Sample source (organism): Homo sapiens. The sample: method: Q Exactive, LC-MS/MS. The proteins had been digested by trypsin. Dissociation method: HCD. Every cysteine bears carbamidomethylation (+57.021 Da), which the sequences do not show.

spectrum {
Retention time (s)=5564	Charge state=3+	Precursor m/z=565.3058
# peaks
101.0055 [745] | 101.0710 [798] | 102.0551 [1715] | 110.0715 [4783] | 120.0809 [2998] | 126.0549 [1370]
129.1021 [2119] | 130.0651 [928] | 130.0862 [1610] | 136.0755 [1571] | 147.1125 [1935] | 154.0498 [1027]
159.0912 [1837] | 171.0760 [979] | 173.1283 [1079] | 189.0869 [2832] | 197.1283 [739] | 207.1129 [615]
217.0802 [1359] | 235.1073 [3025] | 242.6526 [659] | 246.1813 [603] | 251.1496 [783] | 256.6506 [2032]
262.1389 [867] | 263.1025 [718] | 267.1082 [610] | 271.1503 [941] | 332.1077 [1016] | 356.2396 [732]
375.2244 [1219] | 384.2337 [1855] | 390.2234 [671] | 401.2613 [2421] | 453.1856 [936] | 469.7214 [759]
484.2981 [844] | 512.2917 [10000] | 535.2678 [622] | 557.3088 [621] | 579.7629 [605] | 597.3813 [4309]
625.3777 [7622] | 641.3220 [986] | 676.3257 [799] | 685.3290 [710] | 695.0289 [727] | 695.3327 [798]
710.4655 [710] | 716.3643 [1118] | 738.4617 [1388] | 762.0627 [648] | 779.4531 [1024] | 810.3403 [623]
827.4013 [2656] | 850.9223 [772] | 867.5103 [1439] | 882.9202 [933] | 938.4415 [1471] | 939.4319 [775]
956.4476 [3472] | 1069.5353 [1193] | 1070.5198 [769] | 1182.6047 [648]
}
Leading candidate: RNIQIIEWEHLDK
Confidence: 98%
Formula: C76H120N22O22 | Intensity explained: 63% | Backbone bonds with an ion: 10 of 12 | Source protein: Solute carrier family 25 member 44 (SLC25A44, Q96H78) | Protein's organism: Homo sapiens | Precursor neutral mass: 1692.896 Da
Peak annotations:
mz,ion
101.0710,Imm-Q
102.0551,Imm-E
110.0715,Imm-H
129.1021,y1-H2O+
130.0862,y1-NH3+
147.1125,y1+
159.0912,Imm-W
251.1496,internal-HL
256.6506,b4++
262.1389,y2+
267.1082,internal-EH
271.1503,b2+
356.2396,a3+
375.2244,y3+
384.2337,b3+
453.1856,internal-WEH
469.7214,y7-H2O++
484.2981,a4+
512.2917,b4+
535.2678,y8++
597.3813,a5+
625.3777,b5+
641.3220,y5+
710.4655,a6+
738.4617,b6+
827.4013,y6+
867.5103,b7+
938.4415,y7-H2O+
956.4476,y7+
1069.5353,y8+